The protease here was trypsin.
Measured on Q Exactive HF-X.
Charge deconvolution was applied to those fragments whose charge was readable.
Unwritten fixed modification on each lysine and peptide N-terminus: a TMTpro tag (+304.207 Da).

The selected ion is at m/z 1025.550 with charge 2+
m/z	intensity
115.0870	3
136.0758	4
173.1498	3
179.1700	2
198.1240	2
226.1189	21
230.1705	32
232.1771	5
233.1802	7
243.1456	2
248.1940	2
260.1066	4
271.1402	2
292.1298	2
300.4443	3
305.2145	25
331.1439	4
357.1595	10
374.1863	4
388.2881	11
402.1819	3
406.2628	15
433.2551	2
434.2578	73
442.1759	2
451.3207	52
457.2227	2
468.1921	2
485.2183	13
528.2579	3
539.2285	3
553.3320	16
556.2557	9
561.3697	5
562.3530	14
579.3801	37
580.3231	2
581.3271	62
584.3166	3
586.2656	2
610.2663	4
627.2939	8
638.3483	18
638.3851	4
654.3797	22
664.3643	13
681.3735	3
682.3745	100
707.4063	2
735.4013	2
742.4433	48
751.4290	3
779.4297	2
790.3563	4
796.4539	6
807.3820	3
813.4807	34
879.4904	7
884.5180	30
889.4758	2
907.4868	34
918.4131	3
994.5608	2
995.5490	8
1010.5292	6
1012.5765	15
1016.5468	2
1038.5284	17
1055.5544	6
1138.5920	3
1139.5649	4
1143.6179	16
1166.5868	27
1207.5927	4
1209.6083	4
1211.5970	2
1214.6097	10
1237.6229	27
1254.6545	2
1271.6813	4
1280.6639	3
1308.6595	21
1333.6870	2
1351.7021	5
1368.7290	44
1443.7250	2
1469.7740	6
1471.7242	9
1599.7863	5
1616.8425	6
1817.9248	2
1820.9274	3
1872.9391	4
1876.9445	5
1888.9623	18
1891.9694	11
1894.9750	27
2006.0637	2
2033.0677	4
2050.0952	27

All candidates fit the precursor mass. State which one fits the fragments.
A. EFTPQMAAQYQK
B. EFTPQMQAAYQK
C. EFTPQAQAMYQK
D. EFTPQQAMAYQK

Best fit: B
Matched fragment ions of the b and y series: 19 for A, 22 for B, 17 for C and 19 for D.

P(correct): 99%
Fragment ions:
682.3745  b3
434.2578  b1
581.3271  b2
451.3207  y1
742.4433  y3
1368.7290  y9
579.3801  y2
813.4807  y4
907.4868  b5
884.5180  y5
2050.0952  parent
1166.5868  b7
1237.6229  b8
305.2145  intact tag
654.3797  a3
226.1189  int(PQ)
1308.6595  b9
1038.5284  b6
1143.6179  y7
553.3320  a2
1012.5765  y6
406.2628  a1
562.3530  y2-NH3
664.3643  b3-H2O
485.2183  int(PQMQ)
357.1595  int(PQM)
556.2557  int(PQMQA)
1471.7242  b10
995.5490  y6-NH3
627.2939  int(PQMQAA)
879.4904  a5
1616.8425  y11
1010.5292  a6
796.4539  y4-NH3
1469.7740  y10
1351.7021  y9-NH3
561.3697  y2-H2O
1599.7863  b11
136.0758  imm(Y)
1271.6813  y8
331.1439  int(MQA)
260.1066  int(QM)
1138.5920  a7
751.4290  a4
1280.6639  a9
402.1819  int(MQAA)
1443.7250  a10
198.1240  int(PQ-CO)
1016.5468  parent-H2O++
271.1402  int(QAA)
292.1298  int(YQ)
779.4297  b4
889.4758  b5-H2O
1254.6545  y8-NH3